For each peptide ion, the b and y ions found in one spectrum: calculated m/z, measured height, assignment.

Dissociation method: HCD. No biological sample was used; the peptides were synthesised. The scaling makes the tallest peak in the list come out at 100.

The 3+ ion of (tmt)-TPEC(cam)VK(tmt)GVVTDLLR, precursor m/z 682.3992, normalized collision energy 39
175.119	59	y1
288.203	4	y2
331.218	66	b1
401.287	100	y3
557.313	7	b3
587.339	13	b6++
615.393	5	y9++
615.849	11	b7++
617.362	4	y5
664.927	3	y10++
665.384	14	b8++
714.918	7	b9++
716.430	4	y6
717.344	3	b4
744.942	8	y11++
765.442	3	b10++
809.463	3	y12++
815.499	2	y7
822.955	47	b11++
857.990	44	y13++
872.520	9	y8
879.497	8	b12++
936.039	8	b13++
1229.778	1	y9

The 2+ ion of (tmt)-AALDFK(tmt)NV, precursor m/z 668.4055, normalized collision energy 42
301.207	61	b1
372.244	54	b2
485.328	27	b3
552.845	13	b6++
589.387	19	y3
600.355	100	b4
609.866	13	b7++
736.456	44	y4
747.424	15	b5
851.482	11	y5
964.567	11	y6

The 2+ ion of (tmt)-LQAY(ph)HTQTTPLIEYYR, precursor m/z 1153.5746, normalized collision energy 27
175.119	63	y1
338.182	17	y2
343.254	67	b1
471.313	69	b2
501.246	55	y3
542.350	43	b3
630.288	50	y4
743.372	23	y5
785.380	50	b4
838.934	14	b12++
903.455	13	b13++
922.439	35	b5
953.509	100	y7
1054.557	27	y8
1151.545	22	b7
1252.593	13	b8
1283.663	22	y10
1353.640	18	b9
1384.711	20	y11
1521.770	13	y12
1676.861	11	b12

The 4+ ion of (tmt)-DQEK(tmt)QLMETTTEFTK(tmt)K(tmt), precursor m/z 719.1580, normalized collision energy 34
345.197	80	b1
376.276	100	y1
480.282	20	b4++
491.328	40	y4++
544.311	60	b5++
600.853	60	b6++
602.298	20	b3
606.374	20	y6++
666.373	40	b7++
707.421	40	y8++
730.895	40	b8++
771.943	40	y9++
837.463	20	y10++
843.812	20	y15+++

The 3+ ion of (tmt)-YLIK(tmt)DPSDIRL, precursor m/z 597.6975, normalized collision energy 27
401.287	67	y3
546.347	87	b5++
695.903	100	b8++
700.399	27	y6

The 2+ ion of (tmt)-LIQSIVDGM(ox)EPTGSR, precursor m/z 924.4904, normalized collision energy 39
175.119	17	y1
262.151	4	y2
319.172	19	y3
343.254	100	b1
456.338	54	b2
517.273	71	y5
584.397	38	b3
646.315	10	y6
671.429	37	b4
784.513	25	b5
850.372	19	y8
883.581	10	b6
998.608	36	b7
1055.630	9	b8
1064.468	3	y10
1331.708	3	b10

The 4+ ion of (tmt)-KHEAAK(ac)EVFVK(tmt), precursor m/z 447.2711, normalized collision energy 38
238.176	2	y2++
248.166	11	b2++
312.687	38	b3++
312.854	1	b6+++
348.206	39	b4++
355.868	1	b7+++
376.276	100	y1
383.724	29	b5++
468.777	67	b6++
475.344	75	y2
495.324	15	b2
533.298	64	b7++
582.832	7	b8++
622.413	34	y3
624.367	7	b3
695.404	8	b4
721.481	2	y4
766.441	9	b5

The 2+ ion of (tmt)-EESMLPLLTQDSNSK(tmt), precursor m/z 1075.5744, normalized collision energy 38
359.213	28	b1
376.276	24	y1
463.308	20	y2
488.255	34	b2
575.287	65	b3
577.351	11	y3
664.383	48	y4
666.372	1	y10++
706.328	100	b4
779.410	16	y5
819.412	69	b5
907.468	11	y6
916.465	7	b6
1008.516	19	y7
1029.549	13	b7
1121.600	10	y8
1142.633	6	b8
1234.684	3	y9
1243.681	2	b9
1331.737	29	y10
1444.821	3	y11
1486.766	2	b11
1575.861	1	y12

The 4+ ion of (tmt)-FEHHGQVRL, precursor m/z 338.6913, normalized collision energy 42
260.805	6	b4+++
288.203	50	y2
377.239	100	b1
387.271	22	y3
506.281	89	b2
572.352	11	y5
643.340	22	b3

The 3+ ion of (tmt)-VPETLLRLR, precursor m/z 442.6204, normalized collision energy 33
175.119	31	y1
222.656	2	y3++
279.198	4	y4++
288.203	10	y2
329.239	58	b1
335.740	5	y5++
386.264	100	y6++
426.291	2	b2
444.304	4	y3
450.785	2	y7++
499.311	90	y8++
519.829	27	b7++
555.334	48	b3
557.388	5	y4
576.371	8	b8++
656.382	21	b4
670.472	2	y5
769.466	6	b5
771.520	1	y6
997.615	3	y8

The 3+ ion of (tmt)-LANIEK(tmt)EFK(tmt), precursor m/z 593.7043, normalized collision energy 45
343.254	83	b1
376.276	50	y1
414.291	50	b2
505.326	15	y4++
523.344	59	y2
528.334	100	b3
564.363	9	b6++
569.847	9	y5++
626.389	3	y6++
628.884	9	b7++
641.418	31	b4
652.387	38	y3
683.411	8	y7++
702.419	2	b8++
718.929	16	y8++
770.461	42	b5
1009.645	6	y4
1138.687	7	y5

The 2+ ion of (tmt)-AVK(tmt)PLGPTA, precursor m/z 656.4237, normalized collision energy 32
191.103	3	y2
288.155	26	y3
301.207	28	b1
345.177	14	y4
400.276	26	b2
427.797	5	b4++
458.261	1	y5
484.339	100	b5++
512.850	93	b6++
555.314	49	y6
561.376	11	b7++
611.900	81	b8++
757.534	38	b3
912.572	16	y7
967.670	8	b5
1011.640	10	y8
1024.692	10	b6

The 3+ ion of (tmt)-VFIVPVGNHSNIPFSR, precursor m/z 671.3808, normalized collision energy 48
175.119	17	y1
262.151	5	y2
329.239	54	b1
409.219	3	y3
476.307	100	b2
506.272	30	y4
589.391	79	b3
619.356	5	y5
688.460	37	b4
733.399	7	y6
820.431	14	y7
884.581	1	b6
957.490	2	y8
1128.554	2	y10
1324.676	2	y12